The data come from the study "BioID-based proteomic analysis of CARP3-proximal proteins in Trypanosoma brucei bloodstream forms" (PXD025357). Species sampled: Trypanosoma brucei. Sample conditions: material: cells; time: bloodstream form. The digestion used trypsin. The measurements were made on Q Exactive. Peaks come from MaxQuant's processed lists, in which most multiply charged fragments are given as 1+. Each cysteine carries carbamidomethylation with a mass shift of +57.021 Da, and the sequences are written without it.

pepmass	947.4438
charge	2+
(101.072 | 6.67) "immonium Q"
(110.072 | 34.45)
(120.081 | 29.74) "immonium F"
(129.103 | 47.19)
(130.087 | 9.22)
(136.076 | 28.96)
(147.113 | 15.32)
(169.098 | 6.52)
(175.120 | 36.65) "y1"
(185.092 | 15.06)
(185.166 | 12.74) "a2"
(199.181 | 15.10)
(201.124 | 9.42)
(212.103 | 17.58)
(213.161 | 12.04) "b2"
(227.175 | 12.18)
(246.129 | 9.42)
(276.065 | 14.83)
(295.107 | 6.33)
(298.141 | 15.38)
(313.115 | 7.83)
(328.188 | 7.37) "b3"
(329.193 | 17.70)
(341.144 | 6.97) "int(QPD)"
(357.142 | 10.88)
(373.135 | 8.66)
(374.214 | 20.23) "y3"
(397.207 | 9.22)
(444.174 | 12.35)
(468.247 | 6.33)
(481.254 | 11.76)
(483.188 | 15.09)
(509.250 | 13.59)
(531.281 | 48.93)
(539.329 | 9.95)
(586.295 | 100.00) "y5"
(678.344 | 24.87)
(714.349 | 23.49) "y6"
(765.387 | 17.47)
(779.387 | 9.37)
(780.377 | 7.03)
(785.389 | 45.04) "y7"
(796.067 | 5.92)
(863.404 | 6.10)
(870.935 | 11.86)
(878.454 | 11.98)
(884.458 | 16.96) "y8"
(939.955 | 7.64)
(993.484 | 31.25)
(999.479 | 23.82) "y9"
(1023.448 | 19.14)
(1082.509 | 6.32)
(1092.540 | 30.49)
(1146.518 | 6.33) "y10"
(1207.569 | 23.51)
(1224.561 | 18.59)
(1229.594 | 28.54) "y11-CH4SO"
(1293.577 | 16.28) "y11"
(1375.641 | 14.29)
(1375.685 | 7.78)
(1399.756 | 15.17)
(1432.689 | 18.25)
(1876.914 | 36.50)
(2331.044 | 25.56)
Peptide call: LVDCIFM(+15.99)DVAQPDQAR
Assignment confidence: very high
Runners-up: nothing close
Modified residues: oxidation on M7; Error: -1.6 ppm; Share of listed intensity explained: 34%; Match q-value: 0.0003